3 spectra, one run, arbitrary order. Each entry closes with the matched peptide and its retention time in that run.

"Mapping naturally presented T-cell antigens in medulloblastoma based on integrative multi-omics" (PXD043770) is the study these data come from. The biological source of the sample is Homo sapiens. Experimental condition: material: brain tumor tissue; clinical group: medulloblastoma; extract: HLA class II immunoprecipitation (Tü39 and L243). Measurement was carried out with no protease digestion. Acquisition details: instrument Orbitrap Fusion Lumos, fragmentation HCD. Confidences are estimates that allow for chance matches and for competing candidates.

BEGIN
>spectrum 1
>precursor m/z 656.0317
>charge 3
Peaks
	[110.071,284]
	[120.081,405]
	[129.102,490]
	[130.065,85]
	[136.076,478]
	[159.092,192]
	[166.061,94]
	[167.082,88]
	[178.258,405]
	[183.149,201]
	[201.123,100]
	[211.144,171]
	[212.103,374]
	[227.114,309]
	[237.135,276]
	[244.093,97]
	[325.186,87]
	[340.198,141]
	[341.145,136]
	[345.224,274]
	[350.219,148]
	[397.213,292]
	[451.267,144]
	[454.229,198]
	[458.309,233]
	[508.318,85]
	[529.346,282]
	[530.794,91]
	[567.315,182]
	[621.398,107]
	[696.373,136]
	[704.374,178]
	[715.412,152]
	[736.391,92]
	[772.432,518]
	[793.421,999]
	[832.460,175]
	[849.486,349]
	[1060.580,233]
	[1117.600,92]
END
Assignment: IPPSILNNPNIPNEIIHA
P(correct): 99%
Runners-up: none
Peak labels: 110.071 = immonium H | 183.149 = a2 | 211.144 = b2 | 227.114 = y2 | 325.186 = internal PNI | 340.198 = y3 | 341.145 = internal PNE | 397.213 = y7 2+ | 454.229 = internal IPNE | 508.318 = b5 | 567.315 = internal PNEII | 621.398 = b6 | 696.373 = y6 | 704.374 = internal PNEIIH | 793.421 = y7 | 832.460 = b8-NH3 | 849.486 = b8 | 1060.580 = b10 | 1117.600 = y10
Recorded at 77.8 min

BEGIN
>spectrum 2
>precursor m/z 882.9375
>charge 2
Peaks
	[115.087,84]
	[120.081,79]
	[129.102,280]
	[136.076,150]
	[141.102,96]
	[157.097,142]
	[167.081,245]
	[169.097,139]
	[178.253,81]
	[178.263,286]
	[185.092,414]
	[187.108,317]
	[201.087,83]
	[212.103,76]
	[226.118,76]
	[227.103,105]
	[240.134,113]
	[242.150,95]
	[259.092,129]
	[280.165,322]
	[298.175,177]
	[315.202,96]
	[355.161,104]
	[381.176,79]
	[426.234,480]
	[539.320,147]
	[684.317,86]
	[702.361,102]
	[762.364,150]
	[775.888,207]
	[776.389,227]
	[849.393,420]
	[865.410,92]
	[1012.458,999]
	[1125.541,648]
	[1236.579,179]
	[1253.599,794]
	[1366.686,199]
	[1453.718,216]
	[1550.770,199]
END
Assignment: DVPSIQIYSSRELEE
P(correct): 99%
Runners-up: none
Peak labels: 136.076 = immonium Y | 157.097 = internal PS-CO | 167.081 = internal PS-H2O | 185.092 = internal PS | 187.108 = a2 | 242.150 = internal IQ | 259.092 = y2-H2O | 280.165 = internal PSI-H2O | 298.175 = internal PSI | 381.176 = b4-H2O | 426.234 = internal PSIQ | 539.320 = internal PSIQI | 762.364 = y6 | 775.888 = y13 2+ | 776.389 = y13 2+ iso1 | 849.393 = y7 | 1012.458 = y8 | 1125.541 = y9 | 1236.579 = y10-NH3 | 1253.599 = y10 | 1366.686 = y11 | 1453.718 = y12 | 1550.770 = y13
Recorded at 66.7 min

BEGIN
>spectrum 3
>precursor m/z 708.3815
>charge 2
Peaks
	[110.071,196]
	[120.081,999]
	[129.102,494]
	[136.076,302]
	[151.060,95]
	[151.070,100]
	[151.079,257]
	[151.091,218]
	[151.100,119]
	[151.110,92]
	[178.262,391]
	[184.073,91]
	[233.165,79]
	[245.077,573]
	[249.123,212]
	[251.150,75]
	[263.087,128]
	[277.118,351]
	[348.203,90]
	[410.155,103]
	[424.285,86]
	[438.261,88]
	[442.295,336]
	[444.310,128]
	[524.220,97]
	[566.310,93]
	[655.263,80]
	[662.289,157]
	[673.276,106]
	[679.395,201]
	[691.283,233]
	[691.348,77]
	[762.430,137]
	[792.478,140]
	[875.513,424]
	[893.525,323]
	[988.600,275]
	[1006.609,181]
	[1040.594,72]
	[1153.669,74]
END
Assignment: IPHIFALTLFED
P(correct): 99%
Runners-up: none
Peak labels: 110.071 = immonium H | 120.081 = immonium F | 245.077 = y2-H2O | 249.123 = internal FE-CO | 251.150 = internal HI | 263.087 = y2 | 277.118 = internal FE | 348.203 = b3 | 410.155 = y3 | 438.261 = b8-H2O 2+ | 566.310 = internal PHIFA | 679.395 = b6 | 792.478 = b7 | 875.513 = b8-H2O | 893.525 = b8 | 988.600 = b9-H2O | 1006.609 = b9 | 1153.669 = b10
Recorded at 90.9 min